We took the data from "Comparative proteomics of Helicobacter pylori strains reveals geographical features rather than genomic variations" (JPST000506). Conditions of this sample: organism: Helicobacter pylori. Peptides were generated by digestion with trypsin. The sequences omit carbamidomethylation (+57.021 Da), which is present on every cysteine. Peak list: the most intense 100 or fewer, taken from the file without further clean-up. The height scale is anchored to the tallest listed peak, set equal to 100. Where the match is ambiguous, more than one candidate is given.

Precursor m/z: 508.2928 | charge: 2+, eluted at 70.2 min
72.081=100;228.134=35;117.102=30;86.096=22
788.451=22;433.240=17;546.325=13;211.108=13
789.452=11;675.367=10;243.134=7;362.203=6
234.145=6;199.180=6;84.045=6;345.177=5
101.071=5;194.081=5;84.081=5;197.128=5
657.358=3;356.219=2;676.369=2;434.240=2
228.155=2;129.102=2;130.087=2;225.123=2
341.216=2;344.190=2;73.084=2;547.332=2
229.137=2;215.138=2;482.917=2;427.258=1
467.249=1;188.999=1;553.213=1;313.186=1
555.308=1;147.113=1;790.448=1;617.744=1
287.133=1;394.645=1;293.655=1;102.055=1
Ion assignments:
y1 +K: 147.113
y2 +S: 234.145
y3 +Q: 362.203
y4 +A: 433.240
y5 +I: 546.325
y6 +E: 675.367
y7 +L: 788.451
b2 +VQ: 228.134
b3 +L: 341.216
y1-18: 129.102
y1-17: 130.087
y3-18: 344.190
y3-17: 345.177
y6-18: 657.358
b2-17: 211.108
internal-LE-28: 215.138
internal-LE-18: 225.123
internal-LE: 243.134
internal-AQS: 287.133
internal-IAQ: 313.186
internal-LEI: 356.219
internal-LEIA: 427.258
immonium V: 72.081
immonium E-18: 84.045
immonium K-17: 84.081
immonium L/I: 86.096
immonium Q: 101.071
immonium E: 102.055
immonium V+i: 73.084
b2+i: 229.137
y4+i: 434.240
y5+i: 547.332
y6+i: 676.369
y7+i: 789.452
Rank 1: VQLEIAQSK 99%
Modifications: none
Formula: C44H78N12O15
Intensity explained: 84%
Measured neutral mass: 1014.571 Da
Residues the ladder does not order: V1-Q2